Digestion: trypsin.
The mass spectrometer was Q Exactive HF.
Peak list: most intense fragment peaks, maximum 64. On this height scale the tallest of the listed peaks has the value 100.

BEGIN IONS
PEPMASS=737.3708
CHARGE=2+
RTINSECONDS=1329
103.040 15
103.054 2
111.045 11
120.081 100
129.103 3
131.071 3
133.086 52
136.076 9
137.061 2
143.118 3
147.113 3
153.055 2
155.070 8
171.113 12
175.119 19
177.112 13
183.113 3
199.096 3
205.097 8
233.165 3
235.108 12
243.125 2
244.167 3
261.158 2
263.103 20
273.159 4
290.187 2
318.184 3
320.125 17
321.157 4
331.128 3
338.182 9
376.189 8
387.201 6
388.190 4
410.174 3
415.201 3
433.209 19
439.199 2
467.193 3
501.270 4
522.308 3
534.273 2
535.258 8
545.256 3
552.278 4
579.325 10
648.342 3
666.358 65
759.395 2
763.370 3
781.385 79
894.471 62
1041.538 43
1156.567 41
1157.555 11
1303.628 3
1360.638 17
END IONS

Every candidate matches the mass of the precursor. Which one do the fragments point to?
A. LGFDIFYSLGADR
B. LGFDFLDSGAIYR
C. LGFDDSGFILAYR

LGFDFLDSGAIYR, labeled B.

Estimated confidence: 0.99
Identified fragments: 120.081: imm. F | 781.385: y7+ | 666.358: y6+ | 894.471: y8+ | 1041.538: y9+ | 1156.567: y10+ | 263.103: internal-FD | 433.209: b4+ | 175.119: y1+ | 320.125: internal-GFD | 235.108: internal-FD-CO | 171.113: b2+ | 579.325: y5+ | 136.076: imm. Y | 338.182: y2+ | 376.189: internal-DFL | 205.097: internal-GF | 321.157: y2-NH3+ | 1303.628: y11+ | 233.165: internal-FL-CO | 648.342: y6-H2O+ | 467.193: internal-GFDF | 522.308: y4+ | 415.201: b4-H2O+ | 143.118: a2+ | 763.370: y7-H2O+ | 318.184: b3+ | 410.174: internal-FDF | 261.158: internal-FL | 290.187: a3+